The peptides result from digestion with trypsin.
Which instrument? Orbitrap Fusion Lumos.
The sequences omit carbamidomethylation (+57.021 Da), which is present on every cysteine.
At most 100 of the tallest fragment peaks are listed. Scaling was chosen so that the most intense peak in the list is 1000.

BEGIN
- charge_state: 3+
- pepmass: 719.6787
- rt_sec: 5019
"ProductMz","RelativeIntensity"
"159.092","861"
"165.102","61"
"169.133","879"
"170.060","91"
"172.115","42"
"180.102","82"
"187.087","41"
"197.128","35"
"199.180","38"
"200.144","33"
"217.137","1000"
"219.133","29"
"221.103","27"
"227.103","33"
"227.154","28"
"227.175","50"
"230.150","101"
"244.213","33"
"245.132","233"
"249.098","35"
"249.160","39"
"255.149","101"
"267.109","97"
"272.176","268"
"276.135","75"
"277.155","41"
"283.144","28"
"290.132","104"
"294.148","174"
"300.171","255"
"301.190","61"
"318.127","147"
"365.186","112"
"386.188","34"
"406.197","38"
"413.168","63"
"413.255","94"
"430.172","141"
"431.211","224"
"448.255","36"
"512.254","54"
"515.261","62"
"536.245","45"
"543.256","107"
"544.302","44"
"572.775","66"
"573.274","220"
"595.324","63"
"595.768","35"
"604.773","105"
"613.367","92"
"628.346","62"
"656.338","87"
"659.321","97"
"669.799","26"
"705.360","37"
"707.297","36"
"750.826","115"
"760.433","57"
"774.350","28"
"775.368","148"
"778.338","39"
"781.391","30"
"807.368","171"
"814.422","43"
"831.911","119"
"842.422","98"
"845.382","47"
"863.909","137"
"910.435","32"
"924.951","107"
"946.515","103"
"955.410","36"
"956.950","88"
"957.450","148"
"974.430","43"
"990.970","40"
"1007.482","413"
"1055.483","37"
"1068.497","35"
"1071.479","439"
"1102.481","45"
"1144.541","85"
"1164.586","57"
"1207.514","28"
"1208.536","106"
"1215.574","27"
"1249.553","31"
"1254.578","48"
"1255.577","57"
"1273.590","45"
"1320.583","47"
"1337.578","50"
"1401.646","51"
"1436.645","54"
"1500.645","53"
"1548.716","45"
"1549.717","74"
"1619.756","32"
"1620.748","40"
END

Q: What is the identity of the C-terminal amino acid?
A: K = lysine.

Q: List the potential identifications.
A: IMWLLYEHPEADFFAM(+15.99)K
Estimated confidence: confident, 99%
Other contenders: none in contention

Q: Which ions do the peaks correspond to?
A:
- y_2, 294.148
- y_3, 365.186
- y_4, 512.254
- y_5, 659.321
- y_6, 774.350
- y_7, 845.382
- y_8, 974.430
- y_9, 1071.479
- y_9++, 536.245
- y_10, 1208.536
- y_10++, 604.773
- y_11, 1337.578
- y_12, 1500.645
- y_12++, 750.826
- y_13++, 807.368
- y_14++, 863.909
- y_15++, 956.950
- b_2, 245.132
- b_3, 431.211
- y_2-CH4SO, 230.150
- y_2-H2O, 276.135
- y_4-CH4SO, 448.255
- y_5-CH4SO, 595.324
- y_7-CH4SO, 781.391
- y_8-CH4SO, 910.435
- y_9-CH4SO, 1007.482
- y_10-CH4SO, 1144.541
- y_10-CH4SO++, 572.775
- y_10-H2O++, 595.768
- y_11-CH4SO, 1273.590
- y_12-CH4SO, 1436.645
- y_13-CH4SO++, 775.368
- y_14-CH4SO++, 831.911
- y_15-CH4SO++, 924.951
- a_2, 217.137
- LL-CO internal, 199.180
- PE internal, 227.103
- LL internal, 227.175
- EH-H2O internal, 249.098
- LY-CO internal, 249.160
- EH internal, 267.109
- WL-CO internal, 272.176
- LY internal, 277.155
- MW-CO internal, 290.132
- WL internal, 300.171
- MW internal, 318.127
- LYE internal, 406.197
- PEAD internal, 413.168
- WLL internal, 413.255
- YEH internal, 430.172
- LYEH internal, 543.256
- imm(W), 159.092
- y_15++ iso1, 957.450